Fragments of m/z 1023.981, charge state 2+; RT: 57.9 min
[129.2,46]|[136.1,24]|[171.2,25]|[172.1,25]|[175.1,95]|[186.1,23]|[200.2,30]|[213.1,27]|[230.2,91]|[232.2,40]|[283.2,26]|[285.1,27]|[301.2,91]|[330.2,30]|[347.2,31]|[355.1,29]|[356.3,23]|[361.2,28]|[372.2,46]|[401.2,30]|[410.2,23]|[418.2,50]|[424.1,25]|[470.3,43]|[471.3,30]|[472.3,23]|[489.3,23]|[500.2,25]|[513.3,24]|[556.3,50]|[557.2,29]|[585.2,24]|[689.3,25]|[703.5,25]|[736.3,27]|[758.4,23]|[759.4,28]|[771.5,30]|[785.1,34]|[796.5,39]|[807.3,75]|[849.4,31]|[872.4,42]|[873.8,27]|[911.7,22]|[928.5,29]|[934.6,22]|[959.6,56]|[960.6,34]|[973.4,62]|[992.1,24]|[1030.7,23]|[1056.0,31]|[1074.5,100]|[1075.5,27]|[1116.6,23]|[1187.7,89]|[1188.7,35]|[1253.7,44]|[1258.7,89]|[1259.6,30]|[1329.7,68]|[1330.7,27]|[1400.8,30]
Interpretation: TQAAQM(ox)AAALTTNSDAFYR, 99%
PTMs: oxidation on M6
Chemical formula: C86H135N25O31S
Monoisotopic mass: 2045.9477 Da
Backbone bonds with an ion: 14 of 18
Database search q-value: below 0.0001
Source protein: Non-heme bromoperoxidase BPO-A2 (MSMEG_4707, A0R1C9)
Precursor neutral mass: 2045.947 Da
Residues the ladder does not order: T1-Q2, S14-D15, A16-Y18
Peak assignments: 1074.5 = y9 | 175.1 = y1 | 230.2 = b2 | 301.2 = b3 | 1258.7 = y11 | 1187.7 = y10 | 1329.7 = y12 | 973.4 = y8 | 556.3 = y4 | 372.2 = b4 | 872.4 = y7 | 1188.7 = y10 isotope | 771.5 = b8-H2O | 1400.8 = y13 | 1259.6 = y11 isotope | 355.1 = b4-NH3 | 213.1 = b2-NH3 | 1330.7 = y12 isotope | 1075.5 = y9 isotope | 283.2 = b3-H2O | 500.2 = b5 | 136.1 = immonium Y | 758.4 = y6

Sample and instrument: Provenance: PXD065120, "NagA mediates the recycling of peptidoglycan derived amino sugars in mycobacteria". The sample derives from Mycolicibacterium smegmatis. Sample conditions: material: whole cells; medium: Middlebrook 7H9; time: mid-exponential phase (OD600 0.8); genotype: nagA deletion mutant. Peptides were produced with trypsin as the protease. Mass spectrometer: Orbitrap Fusion. Fragment m/z values are accurate only to about 0.5.